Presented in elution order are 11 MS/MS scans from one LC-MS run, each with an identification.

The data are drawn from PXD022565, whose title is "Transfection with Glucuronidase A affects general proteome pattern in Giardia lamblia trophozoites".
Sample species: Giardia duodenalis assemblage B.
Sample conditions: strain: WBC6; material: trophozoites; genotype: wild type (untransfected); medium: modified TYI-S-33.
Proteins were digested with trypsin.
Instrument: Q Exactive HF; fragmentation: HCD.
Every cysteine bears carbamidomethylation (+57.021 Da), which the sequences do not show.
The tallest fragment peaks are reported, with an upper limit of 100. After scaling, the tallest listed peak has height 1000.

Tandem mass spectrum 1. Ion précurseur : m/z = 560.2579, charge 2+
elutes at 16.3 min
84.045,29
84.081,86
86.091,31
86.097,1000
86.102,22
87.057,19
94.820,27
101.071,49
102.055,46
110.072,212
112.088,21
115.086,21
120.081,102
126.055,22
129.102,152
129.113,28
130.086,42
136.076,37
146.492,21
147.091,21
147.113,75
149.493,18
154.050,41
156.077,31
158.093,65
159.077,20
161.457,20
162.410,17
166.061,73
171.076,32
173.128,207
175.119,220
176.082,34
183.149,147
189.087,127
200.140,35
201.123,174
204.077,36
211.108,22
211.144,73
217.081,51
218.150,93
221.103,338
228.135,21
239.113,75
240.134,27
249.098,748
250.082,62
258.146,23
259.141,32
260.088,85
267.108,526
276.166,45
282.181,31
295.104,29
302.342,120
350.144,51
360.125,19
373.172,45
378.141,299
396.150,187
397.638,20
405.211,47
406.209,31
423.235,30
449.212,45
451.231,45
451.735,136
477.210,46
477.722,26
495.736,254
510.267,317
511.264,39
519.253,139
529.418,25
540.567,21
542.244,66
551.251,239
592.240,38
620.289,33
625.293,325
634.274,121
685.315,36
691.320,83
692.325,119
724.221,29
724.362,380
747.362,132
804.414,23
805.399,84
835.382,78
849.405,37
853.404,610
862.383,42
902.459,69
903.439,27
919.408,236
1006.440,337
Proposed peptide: EHEVDSFTR (0.99)
From protein: Uncharacterized protein (QR46_4797, A0A132NMD2)
Position in protein: 157-165
Peak assignments:
imm(E-H2O)	84.045
a1+	102.055
imm(H)	110.072
imm(R-NH3)	112.088
imm(F)	120.081
imm(R)	129.113
y1-NH3+	158.093
y1+	175.119
a2+	239.113
b2-H2O+	249.098
y2-NH3+	259.141
b2+	267.108
y2+	276.166
b3-H2O+	378.141
b3+	396.150
y3-NH3+	406.209
y3+	423.235
b4-H2O+	477.210
y8++	495.736
y4+	510.267
precursor-H2O++	551.251
b5-H2O+	592.240
y5+	625.293
y6+	724.362
y7+	853.404

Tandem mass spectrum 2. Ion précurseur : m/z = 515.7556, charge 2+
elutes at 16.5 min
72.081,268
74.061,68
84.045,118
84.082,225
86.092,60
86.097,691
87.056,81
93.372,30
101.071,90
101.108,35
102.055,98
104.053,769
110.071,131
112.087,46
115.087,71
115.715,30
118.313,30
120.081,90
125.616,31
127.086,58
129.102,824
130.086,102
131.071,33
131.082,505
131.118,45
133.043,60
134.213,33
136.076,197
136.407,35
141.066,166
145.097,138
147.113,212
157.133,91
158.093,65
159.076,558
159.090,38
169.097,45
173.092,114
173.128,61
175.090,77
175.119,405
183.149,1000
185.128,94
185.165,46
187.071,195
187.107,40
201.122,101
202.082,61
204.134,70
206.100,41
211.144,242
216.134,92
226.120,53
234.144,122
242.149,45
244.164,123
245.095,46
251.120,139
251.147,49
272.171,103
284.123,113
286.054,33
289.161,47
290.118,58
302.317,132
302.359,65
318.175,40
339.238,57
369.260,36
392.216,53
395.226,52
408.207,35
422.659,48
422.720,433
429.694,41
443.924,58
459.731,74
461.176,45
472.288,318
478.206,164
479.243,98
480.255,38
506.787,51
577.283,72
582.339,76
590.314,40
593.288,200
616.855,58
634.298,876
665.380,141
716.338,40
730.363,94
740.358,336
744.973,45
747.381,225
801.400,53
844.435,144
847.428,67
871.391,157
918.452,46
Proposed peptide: GEPIGVCNGK (0.90)
Peak assignments:
imm(V)	72.081
imm(E-H2O)	84.045
imm(K-NH3)	84.082
imm(L/I)	86.097
imm(N)	87.056
imm(K)	101.108
imm(E)	102.055
y1-H2O+	129.102
y1-NH3+	130.086
imm(C(cam))	133.043
y1+	147.113
a2+	159.076
b2+	187.071
y2-NH3+	187.107
y2+	204.134
b3+	284.123
y3+	318.175
y8++	422.720
y4-NH3+	461.176
y4+	478.206
y6+	634.298
y7+	747.381
y8+	844.435

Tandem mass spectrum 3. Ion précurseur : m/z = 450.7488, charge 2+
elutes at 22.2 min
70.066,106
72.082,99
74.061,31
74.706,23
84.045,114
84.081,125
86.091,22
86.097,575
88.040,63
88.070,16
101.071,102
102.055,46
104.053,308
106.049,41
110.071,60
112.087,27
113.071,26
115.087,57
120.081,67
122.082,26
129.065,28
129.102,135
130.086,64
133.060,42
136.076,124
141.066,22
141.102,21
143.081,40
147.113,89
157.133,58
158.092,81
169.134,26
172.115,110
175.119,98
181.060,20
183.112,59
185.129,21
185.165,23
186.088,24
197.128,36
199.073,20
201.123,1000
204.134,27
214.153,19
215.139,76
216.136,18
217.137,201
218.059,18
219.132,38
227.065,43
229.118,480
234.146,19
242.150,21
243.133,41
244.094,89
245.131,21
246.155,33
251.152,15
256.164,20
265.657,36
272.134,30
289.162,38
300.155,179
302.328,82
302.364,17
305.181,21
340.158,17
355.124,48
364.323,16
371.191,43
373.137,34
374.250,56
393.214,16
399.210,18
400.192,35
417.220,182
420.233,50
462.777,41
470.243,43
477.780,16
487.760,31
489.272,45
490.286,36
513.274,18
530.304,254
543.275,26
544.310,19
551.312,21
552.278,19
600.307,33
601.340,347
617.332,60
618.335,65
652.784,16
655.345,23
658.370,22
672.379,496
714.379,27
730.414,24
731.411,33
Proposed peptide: DLAALQNR (0.99)
From protein: Sjogrens syndrome nuclear autoantigen 1-like protein (QR46_3125, A0A132NS29)
Position in protein: 50-57
Peak assignments:
imm(Q-NH3)	84.045
imm(L/I)	86.097
a1+	88.040
imm(Q)	101.071
imm(R-NH3)	112.087
AA-CO internal	115.087
AA internal	143.081
LA-CO internal	157.133
y1-NH3+	158.092
y1+	175.119
LA internal	185.129
a2+	201.123
LQ-CO internal	214.153
b2+	229.118
LQ internal	242.150
LAA internal	256.164
y4++	265.657
y2-NH3+	272.134
y2+	289.162
b3+	300.155
b4+	371.191
y3-H2O+	399.210
y3-NH3+	400.192
y3+	417.220
y4-NH3+	513.274
y4+	530.304
y5+	601.340
y6+	672.379

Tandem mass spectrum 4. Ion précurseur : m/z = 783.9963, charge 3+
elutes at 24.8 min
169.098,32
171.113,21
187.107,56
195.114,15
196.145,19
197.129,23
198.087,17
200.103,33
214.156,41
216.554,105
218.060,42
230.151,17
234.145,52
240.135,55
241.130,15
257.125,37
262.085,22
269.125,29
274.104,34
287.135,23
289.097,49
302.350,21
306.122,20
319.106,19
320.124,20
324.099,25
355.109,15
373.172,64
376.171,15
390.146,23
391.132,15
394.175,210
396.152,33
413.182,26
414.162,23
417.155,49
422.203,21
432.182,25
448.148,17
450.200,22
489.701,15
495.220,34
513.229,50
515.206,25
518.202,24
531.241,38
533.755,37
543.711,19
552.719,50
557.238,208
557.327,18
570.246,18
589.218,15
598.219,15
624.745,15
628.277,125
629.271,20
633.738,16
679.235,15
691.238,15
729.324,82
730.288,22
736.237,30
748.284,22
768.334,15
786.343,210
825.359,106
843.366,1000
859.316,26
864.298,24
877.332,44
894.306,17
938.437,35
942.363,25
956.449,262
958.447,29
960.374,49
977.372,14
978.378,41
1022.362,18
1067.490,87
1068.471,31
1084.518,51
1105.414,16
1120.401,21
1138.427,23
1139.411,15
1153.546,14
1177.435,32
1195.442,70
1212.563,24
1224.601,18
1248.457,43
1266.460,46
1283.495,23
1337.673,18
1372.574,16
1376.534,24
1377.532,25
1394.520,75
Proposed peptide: VSADGTGCETCGAQIGGTAYCSK (0.99)
Peak assignments:
b2-H2O+	169.098
IG internal	171.113
b2+	187.107
AQ internal	200.103
GC internal	218.060
a3+	230.151
y2+	234.145
b3-H2O+	240.135
GAQ internal	257.125
TC internal	262.085
SAD internal	274.104
GGTA internal	287.135
CGA internal	289.097
y5-NH3++	306.122
TGC internal	319.106
YC internal	324.099
b4+	373.172
y3-H2O+	376.171
TCGA internal	390.146
y3+	394.175
y8-H2O++	413.182
CGAQ internal	417.155
TGCE internal	448.148
b6-H2O+	513.229
b6+	531.241
y10-H2O++	533.755
y4+	557.238
b7-H2O+	570.246
y5+	628.277
y6+	729.324
b8-H2O+	730.288
b8+	748.284
y7-H2O+	768.334
y7+	786.343
y8-H2O+	825.359
y8+	843.366
b9-H2O+	859.316
b9+	877.332
y9-H2O+	938.437
y9+	956.449
b10-H2O+	960.374
b10+	978.378
y10-NH3+	1067.490
y10+	1084.518
b11-H2O+	1120.401
b11+	1138.427
b12-H2O+	1177.435
b12+	1195.442
y12+	1212.563
b13-H2O+	1248.457
b13+	1266.460
y13+	1372.574
b14-H2O+	1376.534
b14-H2O+ isotope	1377.532
b14+	1394.520

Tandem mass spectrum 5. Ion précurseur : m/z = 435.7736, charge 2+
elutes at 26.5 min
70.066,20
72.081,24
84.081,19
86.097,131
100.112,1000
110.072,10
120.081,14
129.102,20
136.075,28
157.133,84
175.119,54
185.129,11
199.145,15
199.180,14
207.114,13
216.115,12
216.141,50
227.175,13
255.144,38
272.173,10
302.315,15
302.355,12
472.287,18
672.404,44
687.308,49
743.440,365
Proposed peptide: TVVVPISR (0.90)
Peak assignments:
imm(P)	70.066
imm(V)	72.081
imm(L/I)	86.097
y1+	175.119
y4+	472.287

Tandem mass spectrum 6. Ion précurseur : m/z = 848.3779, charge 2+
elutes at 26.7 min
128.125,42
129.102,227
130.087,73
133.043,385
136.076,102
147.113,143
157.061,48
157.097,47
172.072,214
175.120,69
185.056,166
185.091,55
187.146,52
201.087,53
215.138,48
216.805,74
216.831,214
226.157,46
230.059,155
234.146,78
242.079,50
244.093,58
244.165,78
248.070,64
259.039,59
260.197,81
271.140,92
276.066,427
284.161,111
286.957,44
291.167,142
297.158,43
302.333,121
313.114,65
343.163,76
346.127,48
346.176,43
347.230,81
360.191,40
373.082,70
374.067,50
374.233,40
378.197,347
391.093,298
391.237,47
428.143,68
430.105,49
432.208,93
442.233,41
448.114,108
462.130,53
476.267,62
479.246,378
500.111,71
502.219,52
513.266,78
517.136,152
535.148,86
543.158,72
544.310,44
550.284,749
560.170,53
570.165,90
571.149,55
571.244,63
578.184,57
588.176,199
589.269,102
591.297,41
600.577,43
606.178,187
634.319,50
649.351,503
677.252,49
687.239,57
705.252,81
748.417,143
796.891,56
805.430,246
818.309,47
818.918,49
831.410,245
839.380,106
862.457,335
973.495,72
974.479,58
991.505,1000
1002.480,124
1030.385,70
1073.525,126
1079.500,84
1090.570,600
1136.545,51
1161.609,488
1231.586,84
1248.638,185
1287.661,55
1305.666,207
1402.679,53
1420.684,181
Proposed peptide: CDDGSAVENVVATSGSK (0.99)
Peak assignments:
y1-H2O+	129.102
y1-NH3+	130.087
a1+	133.043
y1+	147.113
y2+	234.146
EN internal	244.093
a2+	248.070
b2+	276.066
y3+	291.167
VEN internal	343.163
y4-H2O+	360.191
b3-H2O+	373.082
y4+	378.197
b3+	391.093
b4-H2O+	430.105
VENV internal	442.233
b4+	448.114
y5+	479.246
b5-H2O+	517.136
b5+	535.148
y6+	550.284
a6+	578.184
b6-H2O+	588.176
b6+	606.178
y7+	649.351
a7+	677.252
b7-H2O+	687.239
b7+	705.252
y8+	748.417
precursor-H2O++	839.380
y9+	862.457
y10-H2O+	973.495
y10-NH3+	974.479
y10+	991.505
b10-NH3+	1030.385
y11+	1090.570
y12+	1161.609
y13+	1248.638
y14-H2O+	1287.661
y14+	1305.666
y15-H2O+	1402.679
y15+	1420.684

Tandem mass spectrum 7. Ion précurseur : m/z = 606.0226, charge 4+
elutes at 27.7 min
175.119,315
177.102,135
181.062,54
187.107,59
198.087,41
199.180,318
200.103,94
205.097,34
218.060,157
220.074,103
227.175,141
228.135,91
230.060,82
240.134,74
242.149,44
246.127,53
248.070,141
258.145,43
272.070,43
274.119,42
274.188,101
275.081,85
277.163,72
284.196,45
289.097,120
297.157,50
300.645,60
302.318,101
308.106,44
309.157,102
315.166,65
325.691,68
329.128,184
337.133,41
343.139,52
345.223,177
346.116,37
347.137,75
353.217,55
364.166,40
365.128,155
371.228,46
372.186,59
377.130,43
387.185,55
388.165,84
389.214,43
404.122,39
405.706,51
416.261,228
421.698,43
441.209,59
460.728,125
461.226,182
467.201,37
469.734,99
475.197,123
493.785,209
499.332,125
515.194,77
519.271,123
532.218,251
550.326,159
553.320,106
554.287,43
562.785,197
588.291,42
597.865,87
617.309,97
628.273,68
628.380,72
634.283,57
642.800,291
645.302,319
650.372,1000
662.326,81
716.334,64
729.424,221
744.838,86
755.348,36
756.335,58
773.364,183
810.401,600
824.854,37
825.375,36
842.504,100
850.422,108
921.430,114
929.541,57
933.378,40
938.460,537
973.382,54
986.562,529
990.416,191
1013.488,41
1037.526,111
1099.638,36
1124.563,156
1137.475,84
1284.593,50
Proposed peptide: KENCIQCGFCSVQCPHAAVR (0.99)
From protein: pyruvate dehydrogenase (NADP(+)) (QR46_1528, A0A132NWP1)
Position in protein: 721-740
Peak assignments:
y1+	175.119
GF-CO internal	177.102
SV internal	187.107
GF internal	205.097
CG internal	218.060
CS-CO internal	220.074
VQ internal	228.135
CS-H2O internal	230.060
b2-H2O+	240.134
IQ internal	242.149
CS internal	248.070
b2+	258.145
y2+	274.188
NC internal	275.081
y5++	277.163
QC internal	289.097
SVQ-H2O internal	297.157
FC internal	308.106
SVQ internal	315.166
y6++	325.691
CSV-H2O internal	329.128
y3+	345.223
QCG internal	346.116
CSV internal	347.137
CGF internal	365.128
b3+	372.186
b6++	387.185
NCI internal	388.165
ENC internal	404.122
y7++	405.706
y4+	416.261
y8-NH3++	461.226
b7++	467.201
y8++	469.734
CSVQ internal	475.197
b4-NH3+	515.194
y9++	519.271
b4+	532.218
y5+	553.320
y10++	562.785
a5+	617.309
b5-NH3+	628.273
y11-NH3++	634.283
y11++	642.800
b5+	645.302
y6+	650.372
y12++	716.334
y13++	744.838
b6-H2O+	755.348
b6-NH3+	756.335
b6+	773.364
y7+	810.401
y14++	824.854
y8-NH3+	921.430
b7+	933.378
y8+	938.460
b8-NH3+	973.382
b8+	990.416
y9+	1037.526
y10+	1124.563
b9+	1137.475
y11+	1284.593
Looks chimeric with: LLGSLTEPVKR, charge 2, m/z 606.87; its peaks: b2+ 227.175, b3+ 284.196, b4+ 371.228, y4+ 499.332, y5+ 628.380, y6+ 729.424, y7+ 842.504, y8+ 929.541, y9+ 986.562

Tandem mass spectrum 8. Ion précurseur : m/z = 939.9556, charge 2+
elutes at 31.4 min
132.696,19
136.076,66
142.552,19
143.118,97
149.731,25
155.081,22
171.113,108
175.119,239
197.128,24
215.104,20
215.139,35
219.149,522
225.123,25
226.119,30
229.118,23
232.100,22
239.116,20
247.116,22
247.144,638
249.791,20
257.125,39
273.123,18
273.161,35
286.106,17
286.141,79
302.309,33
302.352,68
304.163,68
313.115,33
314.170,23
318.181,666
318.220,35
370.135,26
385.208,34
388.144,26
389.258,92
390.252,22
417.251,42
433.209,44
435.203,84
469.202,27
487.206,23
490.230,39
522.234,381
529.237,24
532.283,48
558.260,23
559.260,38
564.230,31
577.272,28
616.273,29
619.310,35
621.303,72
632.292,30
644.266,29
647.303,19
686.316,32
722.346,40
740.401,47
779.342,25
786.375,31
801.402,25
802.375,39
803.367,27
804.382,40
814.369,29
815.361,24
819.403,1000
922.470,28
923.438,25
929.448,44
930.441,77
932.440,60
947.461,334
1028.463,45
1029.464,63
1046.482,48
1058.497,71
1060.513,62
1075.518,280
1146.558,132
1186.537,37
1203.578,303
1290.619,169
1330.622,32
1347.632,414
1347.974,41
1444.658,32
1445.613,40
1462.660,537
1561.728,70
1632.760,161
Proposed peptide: FVAVDGSGAQQPTVSMER (0.99)
Peak assignments:
VA-CO internal	143.118
VA internal	171.113
y1+	175.119
VD internal	215.104
a2+	219.149
QP internal	226.119
b2+	247.144
QQ internal	257.125
AVD internal	286.141
y2+	304.163
b3+	318.181
VAVD internal	385.208
a4+	389.258
b4+	417.251
y3+	435.203
y4+	522.234
y5+	621.303
y6+	722.346
b9-H2O+	786.375
y7-NH3+	802.375
b9+	804.382
y7+	819.403
y8-H2O+	929.448
y8-NH3+	930.441
b10+	932.440
y8+	947.461
y9-NH3+	1058.497
b11+	1060.513
y9+	1075.518
y10+	1146.558
y11+	1203.578
y12+	1290.619
y13+	1347.632
y14-H2O+	1444.658
y14+	1462.660
y15+	1561.728
y16+	1632.760

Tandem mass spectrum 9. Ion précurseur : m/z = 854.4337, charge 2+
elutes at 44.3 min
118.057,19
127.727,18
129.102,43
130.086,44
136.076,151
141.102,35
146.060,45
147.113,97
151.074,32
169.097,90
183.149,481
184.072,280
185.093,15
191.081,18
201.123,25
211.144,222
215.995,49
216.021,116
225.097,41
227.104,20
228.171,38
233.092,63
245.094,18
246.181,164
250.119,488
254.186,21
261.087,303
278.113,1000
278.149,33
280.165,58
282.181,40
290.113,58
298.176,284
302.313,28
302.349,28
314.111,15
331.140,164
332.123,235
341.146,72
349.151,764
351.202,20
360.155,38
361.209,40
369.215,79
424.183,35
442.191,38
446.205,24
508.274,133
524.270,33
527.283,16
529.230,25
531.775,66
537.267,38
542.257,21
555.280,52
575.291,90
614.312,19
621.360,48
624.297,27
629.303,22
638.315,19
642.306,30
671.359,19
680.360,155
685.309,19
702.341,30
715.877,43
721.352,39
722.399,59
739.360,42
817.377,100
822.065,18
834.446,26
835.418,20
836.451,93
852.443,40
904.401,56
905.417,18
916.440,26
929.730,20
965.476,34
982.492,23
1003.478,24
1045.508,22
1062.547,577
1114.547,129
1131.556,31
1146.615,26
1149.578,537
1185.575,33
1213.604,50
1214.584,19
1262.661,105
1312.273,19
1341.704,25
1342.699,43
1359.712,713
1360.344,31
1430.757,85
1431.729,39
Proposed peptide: NYAPISPENTIFDVK (0.99)
From protein: Bip/Heat shock protein 70 / Zinc finger/ C3HC4 type (QR46_0237, A0A132P0C8)
Position in protein: 83-97
Peak assignments:
y1-H2O+	129.102
y1-NH3+	130.086
imm(Y)	136.076
AP-CO internal	141.102
y1+	147.113
AP internal	169.097
PI-CO internal	183.149
SP internal	185.093
IS internal	201.123
PI internal	211.144
PE internal	227.104
y2-H2O+	228.171
y2+	246.181
a2+	250.119
b2-NH3+	261.087
b2+	278.113
PIS-H2O internal	280.165
API internal	282.181
PIS internal	298.176
b3-H2O+	331.140
b3-NH3+	332.123
PEN internal	341.146
b3+	349.151
y3+	361.209
APIS internal	369.215
PENT internal	442.191
b4+	446.205
y4+	508.274
PISPE internal	524.270
y9++	531.775
b5-NH3+	542.257
PENTI internal	555.280
y10++	575.291
y5+	621.360
PISPEN internal	638.315
y12-H2O++	671.359
y12++	680.360
PENTIF internal	702.341
y13++	715.877
y6+	722.399
y7+	836.451
y9-NH3+	1045.508
y9+	1062.547
y10-H2O+	1131.556
y10+	1149.578
y11+	1262.661
y12-H2O+	1341.704
y12-NH3+	1342.699
y12+	1359.712
y13+	1430.757

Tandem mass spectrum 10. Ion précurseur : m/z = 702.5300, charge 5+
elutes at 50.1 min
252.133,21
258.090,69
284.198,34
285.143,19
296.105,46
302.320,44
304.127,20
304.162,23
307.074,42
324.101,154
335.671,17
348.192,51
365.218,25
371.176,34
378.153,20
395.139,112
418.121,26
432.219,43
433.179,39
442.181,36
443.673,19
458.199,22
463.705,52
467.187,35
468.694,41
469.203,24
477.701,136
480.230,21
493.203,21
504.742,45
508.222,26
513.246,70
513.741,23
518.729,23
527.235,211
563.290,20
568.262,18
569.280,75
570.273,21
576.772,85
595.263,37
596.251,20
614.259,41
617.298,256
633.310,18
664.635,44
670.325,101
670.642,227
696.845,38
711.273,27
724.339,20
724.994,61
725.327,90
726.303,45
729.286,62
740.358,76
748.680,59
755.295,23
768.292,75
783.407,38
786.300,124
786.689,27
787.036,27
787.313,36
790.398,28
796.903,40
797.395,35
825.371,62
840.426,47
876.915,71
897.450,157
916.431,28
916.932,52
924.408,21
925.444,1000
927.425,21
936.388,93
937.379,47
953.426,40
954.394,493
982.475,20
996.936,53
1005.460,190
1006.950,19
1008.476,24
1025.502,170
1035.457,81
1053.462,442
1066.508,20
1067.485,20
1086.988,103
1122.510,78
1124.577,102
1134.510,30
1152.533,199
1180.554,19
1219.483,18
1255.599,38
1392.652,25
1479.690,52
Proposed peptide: EAEHFDGPAVVLAYCPCISHMVQGGLTHQER (0.99)
From protein: pyruvate dehydrogenase (NADP(+)) (QR46_1528, A0A132NWP1)
Position in protein: 1131-1161
Peak assignments:
CP internal	258.090
VLA internal	284.198
y4++	285.143
YC-CO internal	296.105
y2+	304.162
YC internal	324.101
y5++	335.671
LAY internal	348.192
PCI internal	371.176
AYC internal	395.139
CPC internal	418.121
y3+	432.219
b8-H2O++	433.179
b8++	442.181
b4+	467.187
b9-H2O++	468.694
b9++	477.701
y9-NH3++	504.742
LAYC internal	508.222
b10++	527.235
y4+	569.280
b11++	576.772
PCISH internal	595.263
b5-H2O+	596.251
b5+	614.259
y16+++	617.298
b12++	633.310
y5+	670.325
y17+++	670.642
y12++	696.845
b6-H2O+	711.273
y18+++	724.994
y18+++ isotope	725.327
PCISHM internal	726.303
b6+	729.286
y13++	740.358
y19+++	748.680
b7-H2O+	768.292
y6+	783.407
b7+	786.300
y14++	796.903
y7+	840.426
y15++	876.915
y8+	897.450
y16-H2O++	916.431
y16-NH3++	916.932
y16++	925.444
b9-H2O+	936.388
b9+	954.394
y17-NH3++	996.936
y17++	1005.460
y9-NH3+	1008.476
y9+	1025.502
b10-H2O+	1035.457
b10+	1053.462
y18++	1086.988
y19++	1122.510
y10+	1124.577
b11-H2O+	1134.510
b11+	1152.533
y13+	1479.690

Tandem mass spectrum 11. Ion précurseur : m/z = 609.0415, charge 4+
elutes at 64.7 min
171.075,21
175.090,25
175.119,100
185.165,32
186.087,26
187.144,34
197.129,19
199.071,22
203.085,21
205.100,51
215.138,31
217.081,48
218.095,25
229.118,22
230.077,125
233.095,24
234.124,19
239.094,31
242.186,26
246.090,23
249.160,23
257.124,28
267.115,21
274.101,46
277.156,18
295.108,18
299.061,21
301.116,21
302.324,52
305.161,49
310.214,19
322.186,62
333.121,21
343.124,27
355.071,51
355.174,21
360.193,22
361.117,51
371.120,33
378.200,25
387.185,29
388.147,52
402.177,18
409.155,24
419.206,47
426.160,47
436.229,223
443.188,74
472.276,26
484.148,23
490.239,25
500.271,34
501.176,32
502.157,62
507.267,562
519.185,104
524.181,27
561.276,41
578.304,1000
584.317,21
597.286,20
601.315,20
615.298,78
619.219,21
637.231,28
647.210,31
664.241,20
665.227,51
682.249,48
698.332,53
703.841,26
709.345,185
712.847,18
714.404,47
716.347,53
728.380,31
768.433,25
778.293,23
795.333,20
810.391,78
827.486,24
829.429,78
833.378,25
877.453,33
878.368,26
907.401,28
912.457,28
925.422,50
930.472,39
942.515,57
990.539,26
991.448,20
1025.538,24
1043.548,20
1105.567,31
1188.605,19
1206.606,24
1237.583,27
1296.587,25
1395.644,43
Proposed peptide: SADNMYLTIKEEIDTMAANFR (0.99)
Peak assignments:
MA-CO internal	175.090
y1+	175.119
AN internal	186.087
LT-CO internal	187.144
LT-H2O internal	197.129
DT-H2O internal	199.071
MA internal	203.085
TM-CO internal	205.100
LT internal	215.138
DT internal	217.081
NM-CO internal	218.095
ID internal	229.118
DN internal	230.077
TM internal	233.095
IK internal	242.186
NM internal	246.090
YL-CO internal	249.160
AAN internal	257.124
MY-CO internal	267.115
b3+	274.101
YL internal	277.156
MY internal	295.108
ADN internal	301.116
y2-NH3+	305.161
y2+	322.186
y6++	355.174
YLT-H2O internal	360.193
DNM internal	361.117
b4-NH3+	371.120
YLT internal	378.200
KEE internal	387.185
b4+	388.147
NMY internal	409.155
y3-NH3+	419.206
y3+	436.229
TIKE internal	472.276
y4-NH3+	490.239
IKEE internal	500.271
b5-H2O+	501.176
b5-NH3+	502.157
y4+	507.267
b5+	519.185
DNMY internal	524.181
y5-NH3+	561.276
y5+	578.304
b6-H2O+	664.241
b6-NH3+	665.227
b6+	682.249
b12++	698.332
y12-H2O++	703.841
y6+	709.345
y12++	712.847
b7+	795.333
y7+	810.391
b8-H2O+	878.368
y8-H2O+	907.401
y8+	925.422
b9-H2O+	991.448
y11+	1296.587
b12+	1395.644